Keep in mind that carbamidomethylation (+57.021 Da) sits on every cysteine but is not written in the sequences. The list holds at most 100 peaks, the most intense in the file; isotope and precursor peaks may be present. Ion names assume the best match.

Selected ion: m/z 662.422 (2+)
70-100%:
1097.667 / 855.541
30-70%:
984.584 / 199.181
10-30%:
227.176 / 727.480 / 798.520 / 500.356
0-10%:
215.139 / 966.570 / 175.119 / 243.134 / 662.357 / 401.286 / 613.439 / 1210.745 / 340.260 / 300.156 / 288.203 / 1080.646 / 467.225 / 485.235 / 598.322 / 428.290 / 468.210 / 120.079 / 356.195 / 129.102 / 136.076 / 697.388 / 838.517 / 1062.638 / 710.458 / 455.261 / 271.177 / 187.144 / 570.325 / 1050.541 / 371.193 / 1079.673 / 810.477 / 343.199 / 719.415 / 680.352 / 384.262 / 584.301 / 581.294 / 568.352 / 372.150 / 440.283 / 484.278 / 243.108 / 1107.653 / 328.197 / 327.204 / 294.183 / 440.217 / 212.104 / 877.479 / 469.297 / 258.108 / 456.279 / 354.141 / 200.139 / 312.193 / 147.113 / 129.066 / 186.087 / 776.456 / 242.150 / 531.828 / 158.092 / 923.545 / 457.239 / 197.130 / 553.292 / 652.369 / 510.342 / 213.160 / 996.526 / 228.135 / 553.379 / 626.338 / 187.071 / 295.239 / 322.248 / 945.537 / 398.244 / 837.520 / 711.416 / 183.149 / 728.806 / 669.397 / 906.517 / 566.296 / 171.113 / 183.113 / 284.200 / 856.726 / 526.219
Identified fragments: nothing assigned
Best hit: no peptide assigned

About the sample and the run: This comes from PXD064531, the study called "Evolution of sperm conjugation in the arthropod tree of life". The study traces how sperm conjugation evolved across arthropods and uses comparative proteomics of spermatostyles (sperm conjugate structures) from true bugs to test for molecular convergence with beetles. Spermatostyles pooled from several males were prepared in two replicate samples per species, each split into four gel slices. Recorded for this sample: organism: Cuerna striata; material: spermatostyles (pooled from several males); extract: SDS-PAGE gel slice, in-gel tryptic digest; fraction: gel slice 3. Proteolysis was carried out with trypsin. Spectra from Orbitrap Fusion Lumos.